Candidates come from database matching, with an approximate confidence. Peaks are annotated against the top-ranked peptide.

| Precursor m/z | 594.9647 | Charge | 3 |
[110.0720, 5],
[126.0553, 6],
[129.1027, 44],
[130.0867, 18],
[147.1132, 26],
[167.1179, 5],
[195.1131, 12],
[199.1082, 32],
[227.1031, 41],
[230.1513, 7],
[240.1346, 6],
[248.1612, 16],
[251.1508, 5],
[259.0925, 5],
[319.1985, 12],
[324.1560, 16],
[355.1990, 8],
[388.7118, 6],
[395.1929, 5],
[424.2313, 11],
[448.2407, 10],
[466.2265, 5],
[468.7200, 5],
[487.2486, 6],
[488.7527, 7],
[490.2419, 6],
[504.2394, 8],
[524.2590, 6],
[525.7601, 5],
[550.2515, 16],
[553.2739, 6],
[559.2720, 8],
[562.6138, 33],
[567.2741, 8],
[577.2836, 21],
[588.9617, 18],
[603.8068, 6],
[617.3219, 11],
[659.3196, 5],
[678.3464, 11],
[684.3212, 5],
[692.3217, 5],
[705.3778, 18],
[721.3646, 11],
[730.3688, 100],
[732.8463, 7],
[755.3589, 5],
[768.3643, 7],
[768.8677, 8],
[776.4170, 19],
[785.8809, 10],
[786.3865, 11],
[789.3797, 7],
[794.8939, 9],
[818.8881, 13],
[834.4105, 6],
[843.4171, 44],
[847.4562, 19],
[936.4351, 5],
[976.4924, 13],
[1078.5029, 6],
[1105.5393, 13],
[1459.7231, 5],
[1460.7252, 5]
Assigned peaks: y1-H2O 129.1027, y1-NH3 130.0867, y1 147.1132, a2 167.1179, b2 195.1131, int. PE-CO 199.1082, int. PE 227.1031, y2-H2O 230.1513, y2 248.1612, int. EE 259.0925, y3 319.1985, b3 324.1560, int. PEK 355.1990, y7^2+ 388.7118, b7-H2O^2+ 395.1929, y8^2+ 424.2313, y4 448.2407, b8^2+ 468.7200, y13^3+ 487.2486, y9^2+ 488.7527, b9^2+ 504.2394, b5 550.2515, y10^2+ 553.2739, y5-H2O 559.2720, y15^3+ 562.6138, y5 577.2836, precursor-H2O^3+ 588.9617, b11^2+ 603.8068, y11^2+ 617.3219, b12-H2O^2+ 659.3196, b6 678.3464, int. PEKEEA 684.3212, y6 705.3778, y13-H2O^2+ 721.3646, y13^2+ 730.3688, b13^2+ 732.8463, b14^2+ 768.3643, b14^2+ M+1 768.8677, y7 776.4170, y14-H2O^2+ 785.8809, y14-H2O^2+ M+1 786.3865, b7-H2O 789.3797, y14^2+ 794.8939, b15^2+ 818.8881, y15-H2O^2+ 834.4105, y15^2+ 843.4171, y8 847.4562, b8 936.4351, y9 976.4924, b10 1078.5029, y10 1105.5393, y13 1459.7231, y13 M+1 1460.7252
Suggested sequence: PPEPEKEEAAKEEATK
Assignment confidence: firm, 99%
Mods: none; Monoisotopic mass: 1781.8683 Da; Precursor error: +2.2 ppm; Protein: Cell cycle and apoptosis regulator protein 2 (CCAR2, Q8N163); Precursor neutral mass: 1781.872 Da

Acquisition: The sample was sourced from Homo sapiens. How were the ions fragmented? By HCD.